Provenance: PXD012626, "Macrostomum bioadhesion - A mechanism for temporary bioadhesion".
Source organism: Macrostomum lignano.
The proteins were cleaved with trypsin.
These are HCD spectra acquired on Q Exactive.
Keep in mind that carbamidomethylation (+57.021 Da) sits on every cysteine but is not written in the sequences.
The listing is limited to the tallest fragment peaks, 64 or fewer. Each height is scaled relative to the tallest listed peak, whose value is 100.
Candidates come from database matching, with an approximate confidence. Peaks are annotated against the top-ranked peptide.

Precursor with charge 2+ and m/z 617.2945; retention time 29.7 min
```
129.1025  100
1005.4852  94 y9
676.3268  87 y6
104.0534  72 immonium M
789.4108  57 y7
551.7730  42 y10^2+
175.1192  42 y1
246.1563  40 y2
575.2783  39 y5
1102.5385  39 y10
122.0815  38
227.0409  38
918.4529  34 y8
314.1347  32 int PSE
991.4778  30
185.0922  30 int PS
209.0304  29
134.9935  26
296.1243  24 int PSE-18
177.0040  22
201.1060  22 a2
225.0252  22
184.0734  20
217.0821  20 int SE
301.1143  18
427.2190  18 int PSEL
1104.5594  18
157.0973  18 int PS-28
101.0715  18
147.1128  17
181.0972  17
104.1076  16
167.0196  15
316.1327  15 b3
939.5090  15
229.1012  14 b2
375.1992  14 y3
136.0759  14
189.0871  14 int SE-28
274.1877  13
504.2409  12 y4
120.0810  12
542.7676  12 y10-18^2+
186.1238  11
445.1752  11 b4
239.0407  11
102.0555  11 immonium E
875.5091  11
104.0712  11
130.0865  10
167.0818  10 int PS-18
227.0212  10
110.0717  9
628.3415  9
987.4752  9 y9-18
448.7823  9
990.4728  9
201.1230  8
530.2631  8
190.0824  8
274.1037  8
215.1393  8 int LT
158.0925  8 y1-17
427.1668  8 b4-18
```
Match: MPSELTAEEAR
Reliability: very strong, 99%
Other candidates: none
Modified residues: none; Chemical formula: C50H84N14O20S; Theoretical neutral mass: 1232.5707 Da; Error: +3.0 ppm; Explained intensity: 58%; Residues the ladder does not order: none